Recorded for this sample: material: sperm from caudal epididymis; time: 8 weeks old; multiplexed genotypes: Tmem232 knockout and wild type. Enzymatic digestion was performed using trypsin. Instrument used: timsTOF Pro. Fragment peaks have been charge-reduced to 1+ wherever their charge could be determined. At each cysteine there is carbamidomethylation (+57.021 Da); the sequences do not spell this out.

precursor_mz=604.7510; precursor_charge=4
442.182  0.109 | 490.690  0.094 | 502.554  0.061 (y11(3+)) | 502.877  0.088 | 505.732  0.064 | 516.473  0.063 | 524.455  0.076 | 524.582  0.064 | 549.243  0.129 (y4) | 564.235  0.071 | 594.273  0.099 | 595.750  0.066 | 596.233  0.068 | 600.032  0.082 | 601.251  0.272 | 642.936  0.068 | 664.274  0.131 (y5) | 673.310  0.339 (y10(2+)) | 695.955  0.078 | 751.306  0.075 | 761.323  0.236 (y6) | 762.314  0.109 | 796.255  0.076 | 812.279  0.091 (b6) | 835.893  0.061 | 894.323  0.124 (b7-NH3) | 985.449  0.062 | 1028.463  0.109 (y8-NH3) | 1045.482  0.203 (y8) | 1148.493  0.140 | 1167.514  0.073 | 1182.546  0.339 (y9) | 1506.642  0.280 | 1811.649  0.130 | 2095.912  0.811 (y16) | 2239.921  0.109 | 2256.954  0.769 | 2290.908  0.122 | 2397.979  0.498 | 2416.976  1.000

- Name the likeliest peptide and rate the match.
  CCYRDGVCYHQRPDENMR, 99%

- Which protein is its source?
  Transmembrane protein 190 (Tmem190, Q9D2E9), residues 60 to 77.

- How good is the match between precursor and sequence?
  The deviation from the calculated m/z of 604.7504 is +1.0 ppm.

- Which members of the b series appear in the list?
  b6.

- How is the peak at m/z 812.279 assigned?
  You are looking at b6 at m/z 812.279, which corresponds to the first 6 residues (CCYRDG), charge 1+.